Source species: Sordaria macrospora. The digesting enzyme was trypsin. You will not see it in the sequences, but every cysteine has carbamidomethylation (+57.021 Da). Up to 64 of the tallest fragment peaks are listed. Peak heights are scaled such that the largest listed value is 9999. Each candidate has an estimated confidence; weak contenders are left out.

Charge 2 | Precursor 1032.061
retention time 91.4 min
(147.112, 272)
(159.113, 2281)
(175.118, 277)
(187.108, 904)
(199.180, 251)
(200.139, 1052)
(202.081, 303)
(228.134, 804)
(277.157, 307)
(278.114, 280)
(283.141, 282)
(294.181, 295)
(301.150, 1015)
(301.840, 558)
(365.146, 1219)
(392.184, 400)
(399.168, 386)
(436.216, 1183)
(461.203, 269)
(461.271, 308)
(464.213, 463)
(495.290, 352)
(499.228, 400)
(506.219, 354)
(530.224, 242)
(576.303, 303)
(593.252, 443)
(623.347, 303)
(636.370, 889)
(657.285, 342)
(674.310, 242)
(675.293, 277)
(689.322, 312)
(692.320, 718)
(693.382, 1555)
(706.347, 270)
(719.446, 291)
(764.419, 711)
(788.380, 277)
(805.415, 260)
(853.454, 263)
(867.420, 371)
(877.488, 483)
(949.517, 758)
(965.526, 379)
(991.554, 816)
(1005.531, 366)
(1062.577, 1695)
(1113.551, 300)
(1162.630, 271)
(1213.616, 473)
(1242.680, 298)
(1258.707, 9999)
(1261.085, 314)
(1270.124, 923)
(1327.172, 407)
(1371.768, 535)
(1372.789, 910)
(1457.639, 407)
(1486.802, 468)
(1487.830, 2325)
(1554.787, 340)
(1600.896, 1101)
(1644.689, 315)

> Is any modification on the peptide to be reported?
No modifications to list.

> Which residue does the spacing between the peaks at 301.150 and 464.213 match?
The step is 163.063; tyrosine (Y) has residue mass 163.063 and matches it.

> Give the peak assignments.
147.112 = y1, 159.113 = a2, 187.108 = b2, 200.139 = int(NL-CO), 202.081 = int(SN), 228.134 = int(NL), 277.157 = y2-NH3, 278.114 = int(NY), 283.141 = b3-H2O, 294.181 = y2, 301.150 = b3, 365.146 = int(SNY), 436.216 = a4, 464.213 = b4, 495.290 = int(PVANL), 623.347 = int(PVANLQ), 636.370 = y5, 674.310 = b6-H2O, 675.293 = b6-NH3, 692.320 = b6, 764.419 = y6, 788.380 = b7-NH3, 805.415 = b7, 991.554 = y8, 1062.577 = y9, 1258.707 = y11, 1486.802 = y13

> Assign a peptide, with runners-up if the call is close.
VSNYLDLPVANLQTQLFK (prob. 99%)

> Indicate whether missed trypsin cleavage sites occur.
No.

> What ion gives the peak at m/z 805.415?
m/z 805.415 represents b7, namely the first 7 residues (VSNYLDL), charge 1+.

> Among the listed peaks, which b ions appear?
b2, b3, b4, b6 and b7.